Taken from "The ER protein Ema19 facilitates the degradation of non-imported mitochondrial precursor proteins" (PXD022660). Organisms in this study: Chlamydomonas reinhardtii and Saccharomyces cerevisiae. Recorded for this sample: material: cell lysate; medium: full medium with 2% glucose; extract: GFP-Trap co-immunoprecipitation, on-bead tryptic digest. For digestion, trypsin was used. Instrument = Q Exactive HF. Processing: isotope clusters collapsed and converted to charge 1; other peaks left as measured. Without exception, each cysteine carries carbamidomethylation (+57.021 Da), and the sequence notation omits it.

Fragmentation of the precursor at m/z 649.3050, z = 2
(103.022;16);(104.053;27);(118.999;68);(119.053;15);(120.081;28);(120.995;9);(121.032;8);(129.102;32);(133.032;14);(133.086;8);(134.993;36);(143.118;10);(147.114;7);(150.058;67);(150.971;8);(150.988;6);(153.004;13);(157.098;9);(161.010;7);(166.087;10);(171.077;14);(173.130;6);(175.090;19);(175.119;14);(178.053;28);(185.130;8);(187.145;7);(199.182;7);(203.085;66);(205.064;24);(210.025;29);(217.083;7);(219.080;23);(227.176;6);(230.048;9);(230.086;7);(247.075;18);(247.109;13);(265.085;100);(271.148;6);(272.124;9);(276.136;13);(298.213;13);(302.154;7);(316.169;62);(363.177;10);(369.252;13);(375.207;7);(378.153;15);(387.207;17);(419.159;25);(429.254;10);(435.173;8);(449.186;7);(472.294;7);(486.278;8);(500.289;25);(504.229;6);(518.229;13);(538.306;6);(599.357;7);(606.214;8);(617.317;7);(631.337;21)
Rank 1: MALLAMVM[Oxidation]GVDM, probability 0.85; alternatively MALLAM[Oxidation]VMGVDM, probability 0.10
Mods: oxidation on M8; Formula: C54H96N12O16S4; Explained intensity: 46%; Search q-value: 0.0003; Source protein: Multifunctional protein URA2 (URA2, P07259); Residues: 2203-2214; Observed mass: 1296.595 Da; Order taken from the database: M1-A2, V7-V10
Peak assignments for the first candidate:
265.085  y2
150.058  y1
203.085  b2
316.169  b3
104.053  immonium M
500.289  b5
419.159  internal M[Oxidation]GVD
631.337  b6
175.090  a2
247.075  y2-H2O
378.153  internal MVM[Oxidation]
369.252  internal ALLA
298.213  internal ALL
429.254  b4
272.124  internal GVD
435.173  internal MVM[Oxidation]G
449.186  internal AMVM[Oxidation]
302.154  internal AMV
472.294  a5